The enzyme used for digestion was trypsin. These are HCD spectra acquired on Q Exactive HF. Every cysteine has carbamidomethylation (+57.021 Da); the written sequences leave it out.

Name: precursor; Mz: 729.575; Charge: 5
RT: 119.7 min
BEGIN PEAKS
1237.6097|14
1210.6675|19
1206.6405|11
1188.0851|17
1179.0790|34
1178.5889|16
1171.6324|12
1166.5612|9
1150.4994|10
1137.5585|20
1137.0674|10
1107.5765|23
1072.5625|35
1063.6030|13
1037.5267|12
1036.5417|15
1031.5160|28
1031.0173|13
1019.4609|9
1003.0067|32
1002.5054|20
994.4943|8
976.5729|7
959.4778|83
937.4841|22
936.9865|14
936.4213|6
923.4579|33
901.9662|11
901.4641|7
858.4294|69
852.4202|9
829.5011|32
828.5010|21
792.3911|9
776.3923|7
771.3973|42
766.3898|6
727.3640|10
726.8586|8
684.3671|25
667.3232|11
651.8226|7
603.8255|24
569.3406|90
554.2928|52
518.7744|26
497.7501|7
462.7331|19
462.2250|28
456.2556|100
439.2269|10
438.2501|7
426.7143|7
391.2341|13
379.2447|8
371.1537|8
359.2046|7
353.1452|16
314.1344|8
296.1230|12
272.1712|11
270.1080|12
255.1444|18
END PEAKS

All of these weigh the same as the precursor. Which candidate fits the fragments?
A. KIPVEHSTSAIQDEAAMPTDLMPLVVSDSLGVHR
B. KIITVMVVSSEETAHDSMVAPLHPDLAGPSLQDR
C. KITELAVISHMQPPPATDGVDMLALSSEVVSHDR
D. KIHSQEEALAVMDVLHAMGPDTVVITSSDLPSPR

KIHSQEEALAVMDVLHAMGPDTVVITSSDLPSPR (D).

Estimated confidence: 99%
Fragment annotation: y2-17 255.1444 | internal-GPD 270.1080 | y2 272.1712 | internal-PDT-18 296.1230 | internal-PDT 314.1344 | y3 359.2046 | internal-GPDT 371.1537 | b3 379.2447 | b7(2+) 426.7143 | y4-18 438.2501 | y4-17 439.2269 | y4 456.2556 | b9(2+) 518.7744 | b10(2+) 554.2928 | y5 569.3406 | b11(2+) 603.8255 | y6 684.3671 | b13(2+) 726.8586 | b13(2+) isotope 727.3640 | y7 771.3973 | b14(2+) 776.3923 | b7 852.4202 | y8 858.4294 | b16(2+) 901.4641 | b16(2+) isotope 901.9662 | b8 923.4579 | b17(2+) 936.9865 | b17(2+) isotope 937.4841 | y9 959.4778 | b18(2+) 1002.5054 | b18(2+) isotope 1003.0067 | b19(2+) 1031.0173 | b19(2+) isotope 1031.5160 | b9 1036.5417 | y10 1072.5625 | b10 1107.5765 | y11 1171.6324 | b11 1206.6405